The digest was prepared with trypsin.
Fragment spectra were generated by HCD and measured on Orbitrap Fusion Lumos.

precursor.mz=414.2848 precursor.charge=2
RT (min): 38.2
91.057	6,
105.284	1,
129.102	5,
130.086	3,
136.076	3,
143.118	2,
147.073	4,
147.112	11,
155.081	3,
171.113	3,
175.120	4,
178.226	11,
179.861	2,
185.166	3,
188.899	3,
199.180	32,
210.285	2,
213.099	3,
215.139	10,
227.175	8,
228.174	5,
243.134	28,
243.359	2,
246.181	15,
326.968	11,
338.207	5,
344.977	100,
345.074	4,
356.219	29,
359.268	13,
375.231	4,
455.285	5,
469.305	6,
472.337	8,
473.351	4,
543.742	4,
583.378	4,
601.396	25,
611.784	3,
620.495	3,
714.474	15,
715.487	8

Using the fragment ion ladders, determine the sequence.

The precursor, m/z 414.2848 with charge state 2+, has neutral mass 826.555 Da.

For the y series, read from the C-terminus and start from water plus a proton (19.018):
y1 147.112: +128.094 = K
y2 246.181: +99.069 = V
y3 359.268: +113.087 = L/I
y5 601.396: +242.128 = a gap that could be E + L/I, or K + N
y6 714.474: +113.078 = L/I
Gap between the last y ion and the whole peptide (MH+): 113.09 = L/I

b series, N-terminal end first, starting from the mass of a proton (1.007):
b2 227.175: +226.168 = maybe L/I + L/I
b3 356.219: +129.044 = E
b4 469.305: +113.086 = L/I
What remains between the final b ion and the whole peptide (MH+, less water)? 340.25 = an open gap

The peptide comes out as IIEILVK, calculated mass 826.553 Da. The masses do not tell L from I, so that choice is not read from the ladders.

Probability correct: 99%
Matched peaks:
  129.102 y(1)-18
  130.086 y(1)-17
  147.112 y(1)
  199.180 a(2)
  227.175 b(2)
  246.181 y(2)
  338.207 b(3)-18
  356.219 b(3)
  359.268 y(3)
  455.285 int(EILV)
  469.305 b(4)
  583.378 y(5)-18
  601.396 y(5)
  714.474 y(6)